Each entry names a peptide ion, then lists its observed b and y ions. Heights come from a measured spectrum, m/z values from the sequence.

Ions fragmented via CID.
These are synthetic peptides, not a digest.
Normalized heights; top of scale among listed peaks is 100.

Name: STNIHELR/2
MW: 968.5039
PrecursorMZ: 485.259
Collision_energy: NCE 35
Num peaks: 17
175.119 5 y1
189.087 5 b2
277.656 8 y4^2+
288.203 41 y2
303.130 14 b3
334.198 5 y5^2+
391.219 48 y6^2+
398.203 4 b7^2+
416.214 9 b4
417.246 30 y3
441.743 14 y7^2+
553.273 11 b5
554.305 100 y4
667.389 23 y5
682.315 21 b6
781.432 22 y6
795.400 5 b7

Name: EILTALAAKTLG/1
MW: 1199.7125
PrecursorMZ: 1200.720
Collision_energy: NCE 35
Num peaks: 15
418.266 3 y4
489.303 4 y5
528.303 4 b5
560.340 4 y6
641.387 10 b6
673.424 3 y7
712.424 22 b7
744.461 1 y8
783.461 41 b8
845.509 3 y9
911.556 18 b9
958.593 3 y10
1012.604 82 b10
1071.677 3 y11
1125.688 100 b11

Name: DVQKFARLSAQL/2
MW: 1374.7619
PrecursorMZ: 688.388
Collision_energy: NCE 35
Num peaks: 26
215.103 6 b2
260.160 3 y2
331.198 3 y3
343.161 11 b3
344.211 2 y6^2+
418.230 2 y4
423.235 1 b7^2+
453.264 2 y8^2+
471.256 4 b4
479.777 2 b8^2+
517.311 10 y9^2+
523.293 3 b9^2+
531.314 5 y5
558.812 7 b10^2+
581.341 11 y10^2+
618.325 14 b5
622.841 66 b11^2+
630.875 34 y11^2+
758.452 45 y7
845.463 14 b7
905.520 100 y8
958.547 16 b8
1033.615 35 y9
1045.579 14 b9
1116.616 20 b10
1161.674 5 y10

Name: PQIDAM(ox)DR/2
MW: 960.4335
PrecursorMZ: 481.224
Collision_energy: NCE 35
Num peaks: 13
175.119 5 y1
226.119 51 b2
290.146 2 y2
339.203 14 b3
432.698 4 y7^2+
437.181 6 y3
454.230 12 b4
508.218 20 y4
623.245 41 y5
672.302 10 b6
736.329 100 y6
787.329 6 b7
864.388 9 y7

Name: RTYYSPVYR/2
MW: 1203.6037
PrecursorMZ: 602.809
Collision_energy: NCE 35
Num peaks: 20
175.119 20 y1
258.156 2 b2
338.182 7 y2
384.687 4 b6^2+
421.219 6 b3
434.222 2 b7^2+
437.251 2 y3
474.235 4 y7^2+
515.753 3 b8^2+
524.759 2 y8^2+
534.303 24 y4
584.283 24 b4
621.336 22 y5
671.315 39 b5
768.367 3 b6
784.399 25 y6
867.436 100 b7
947.462 43 y7
1030.499 74 b8
1048.510 73 y8

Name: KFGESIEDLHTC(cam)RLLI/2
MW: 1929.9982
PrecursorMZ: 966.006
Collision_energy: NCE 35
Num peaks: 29
358.270 3 y3
462.235 7 b4
514.371 10 y4
570.813 3 y9^2+
578.785 3 b10^2+
629.309 7 b11^2+
635.335 3 y10^2+
662.351 13 b6
674.402 17 y5
735.393 7 y12^2+
775.449 37 y6
787.375 13 b13^2+
791.393 17 b7
799.914 7 y13^2+
828.425 13 y14^2+
843.917 27 b14^2+
900.459 100 b15^2+
901.959 27 y15^2+
906.420 50 b8
912.508 47 y7
1019.504 13 b9
1025.592 73 y8
1140.619 30 y9
1156.563 20 b10
1257.611 7 b11
1269.662 27 y10
1382.746 10 y11
1469.778 17 y12
1655.842 7 y14

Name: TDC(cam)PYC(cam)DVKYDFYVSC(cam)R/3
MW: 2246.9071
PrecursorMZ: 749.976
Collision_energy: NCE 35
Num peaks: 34
217.082 2 b2
335.150 2 y2
342.660 1 y5^2+
377.113 6 b3
416.195 1 y6^2+
422.182 17 y3
473.708 2 y7^2+
474.165 2 b4
521.250 23 y4
555.240 2 y8^2+
570.228 2 b9^2+
619.287 16 y9^2+
637.229 8 b5
651.760 3 b10^2+
668.821 10 y10^2+
684.313 22 y5
709.274 18 b11^2+
726.335 6 y11^2+
782.808 14 b12^2+
797.259 3 b6
806.350 7 y12^2+
831.382 13 y6
864.339 12 b13^2+
887.882 4 y13^2+
912.286 4 b7
913.874 7 b14^2+
936.408 100 y14^2+
946.409 8 y7
957.390 3 b15^2+
1011.355 8 b8
1016.424 45 y15^2+
1073.937 2 y16^2+
1109.472 5 y8
1139.450 2 b9

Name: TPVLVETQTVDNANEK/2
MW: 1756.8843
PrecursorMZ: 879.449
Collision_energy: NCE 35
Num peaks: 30
276.155 1 y2
298.176 10 b3
390.198 10 y3
411.260 19 b4
461.235 9 y4
510.329 27 b5
575.278 31 y5
639.371 26 b6
674.323 2 y12^2+
690.305 59 y6
730.865 2 y13^2+
740.419 13 b7
780.399 3 y14^2+
789.374 33 y7
828.926 6 y15^2+
868.477 14 b8
890.421 52 y8
969.525 13 b9
1018.480 26 y9
1068.594 18 b10
1119.528 68 y10
1183.620 20 b11
1248.570 100 y11
1297.663 7 b12
1347.639 59 y12
1368.701 14 b13
1460.723 28 y13
1482.743 5 b14
1559.791 5 y14
1611.786 8 b15